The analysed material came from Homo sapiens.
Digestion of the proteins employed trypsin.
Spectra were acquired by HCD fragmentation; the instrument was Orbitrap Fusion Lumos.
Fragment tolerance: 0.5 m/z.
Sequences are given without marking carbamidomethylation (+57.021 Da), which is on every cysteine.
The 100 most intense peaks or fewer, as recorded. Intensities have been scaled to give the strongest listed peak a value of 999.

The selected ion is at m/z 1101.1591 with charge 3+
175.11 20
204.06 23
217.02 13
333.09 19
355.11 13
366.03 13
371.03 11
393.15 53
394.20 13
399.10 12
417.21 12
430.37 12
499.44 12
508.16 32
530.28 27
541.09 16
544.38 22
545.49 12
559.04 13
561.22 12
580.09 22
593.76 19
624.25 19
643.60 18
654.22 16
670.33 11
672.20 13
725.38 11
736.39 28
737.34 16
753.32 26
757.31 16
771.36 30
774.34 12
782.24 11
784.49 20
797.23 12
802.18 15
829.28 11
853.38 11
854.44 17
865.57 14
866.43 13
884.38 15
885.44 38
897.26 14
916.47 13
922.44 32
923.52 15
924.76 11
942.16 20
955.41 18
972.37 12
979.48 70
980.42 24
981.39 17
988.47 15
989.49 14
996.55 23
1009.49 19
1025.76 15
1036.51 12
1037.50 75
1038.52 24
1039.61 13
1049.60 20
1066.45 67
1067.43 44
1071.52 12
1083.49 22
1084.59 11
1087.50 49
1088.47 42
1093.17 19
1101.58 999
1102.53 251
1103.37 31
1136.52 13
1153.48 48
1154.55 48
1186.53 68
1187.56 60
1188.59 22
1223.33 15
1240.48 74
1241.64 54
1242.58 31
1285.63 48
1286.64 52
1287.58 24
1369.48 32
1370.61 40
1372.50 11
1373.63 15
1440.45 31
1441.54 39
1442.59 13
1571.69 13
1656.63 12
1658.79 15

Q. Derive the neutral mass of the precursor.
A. The neutral mass is 3300.455 Da, from (m/z − 1.00728) × 3.

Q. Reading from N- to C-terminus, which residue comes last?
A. Arginine (R).

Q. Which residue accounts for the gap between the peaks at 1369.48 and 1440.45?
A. That is a gap of 70.97, so it matches alanine (A) (residue mass 71.04).

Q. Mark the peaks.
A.
ion	m/z
y1	175.11
y3	393.15
y4	508.16
y6	736.39
y8	922.44
y9	979.48
y10	1066.45
y11	1153.48
y12	1240.48
y13	1369.48
y14	1440.45
y16	1656.63
y16++	829.28
b3	333.09
b6	670.33
b7	757.31
b9	988.47
b10	1087.50
b10++	544.38
b11	1186.53
b11++	593.76
b12	1285.63
b13	1372.50
y17-H2O++	884.38
y3 M+1	394.20
y6 M+1	737.34
y8 M+1	923.52
y9 M+1	980.42
y10 M+1	1067.43
b10 M+1	1088.47
b11 M+1	1187.56
y12 M+1	1241.64

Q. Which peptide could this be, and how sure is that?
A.
#1 FGQVTHSACVVVSGSESEAESSSGGELDDAFR 0.99

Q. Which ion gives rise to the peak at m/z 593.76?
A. m/z 593.76 is assigned as b11++, that is, the first 11 residues (FGQVTHSACVV), charge 2+.

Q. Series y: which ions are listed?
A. y1, y3, y4, y6, y8, y9, y10, y11, y12, y13, y14 and y16.

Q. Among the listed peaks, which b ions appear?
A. b3, b6, b7, b9, b10, b11, b12 and b13.